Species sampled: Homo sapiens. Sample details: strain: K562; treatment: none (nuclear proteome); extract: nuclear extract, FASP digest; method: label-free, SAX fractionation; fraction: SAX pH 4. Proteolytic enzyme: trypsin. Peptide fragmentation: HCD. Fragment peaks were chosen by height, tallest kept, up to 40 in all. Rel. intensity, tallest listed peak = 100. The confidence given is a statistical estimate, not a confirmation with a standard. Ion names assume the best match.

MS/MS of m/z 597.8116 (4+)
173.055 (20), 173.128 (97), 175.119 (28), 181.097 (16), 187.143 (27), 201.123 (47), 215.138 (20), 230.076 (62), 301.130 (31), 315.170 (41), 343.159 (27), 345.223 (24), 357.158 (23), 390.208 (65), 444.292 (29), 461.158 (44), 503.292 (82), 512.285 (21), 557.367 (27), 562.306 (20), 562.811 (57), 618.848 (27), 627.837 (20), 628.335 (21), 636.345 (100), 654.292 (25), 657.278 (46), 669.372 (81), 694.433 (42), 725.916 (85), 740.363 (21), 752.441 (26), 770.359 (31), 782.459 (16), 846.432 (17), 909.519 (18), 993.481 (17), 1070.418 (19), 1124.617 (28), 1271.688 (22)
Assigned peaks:
m/z 636.35: y11++
m/z 173.13: int TV-CO
m/z 562.81: y10++
m/z 201.12: int TV
m/z 657.28: b5
m/z 461.16: b3
m/z 694.43: y6
m/z 301.13: b2
m/z 770.36: b6
m/z 444.29: y4
m/z 175.12: y1
m/z 1124.62: y10
m/z 557.37: y5
m/z 345.22: y3
m/z 357.16: int C[Carbamidomethyl]PV
m/z 1271.69: y11
m/z 512.29: y9++
m/z 628.34: y11-NH3++ iso1
m/z 740.36: b12++
m/z 627.84: y11-NH3++
m/z 909.52: y8
Assignment: YHC[Carbamidomethyl]PVLFTVFTNNTHIVAVR (very strong, 99%)
Modified residues: carbamidomethylation on C3 | Elemental formula: C110H166N30O28S | Calculated mass: 2387.2209 Da | Mass error: -1.5 ppm | Share of listed intensity explained: 53% | Protein match: RING-type E3 ubiquitin-protein ligase PPIL2 (PPIL2, Q13356) | Position in protein: 101-120 | Protein's organism: Homo sapiens | Order taken from the database: Y1-H2, P4-V5, F7-V9, N13-T14, A18-V19